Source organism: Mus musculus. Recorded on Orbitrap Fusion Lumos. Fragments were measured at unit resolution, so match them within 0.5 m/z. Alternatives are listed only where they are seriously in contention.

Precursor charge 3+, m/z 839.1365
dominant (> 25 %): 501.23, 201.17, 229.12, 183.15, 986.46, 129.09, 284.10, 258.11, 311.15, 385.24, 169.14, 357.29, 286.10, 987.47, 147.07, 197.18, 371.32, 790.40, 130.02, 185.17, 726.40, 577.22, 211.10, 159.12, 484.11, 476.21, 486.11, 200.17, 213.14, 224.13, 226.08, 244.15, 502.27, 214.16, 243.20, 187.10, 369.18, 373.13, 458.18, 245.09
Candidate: unassigned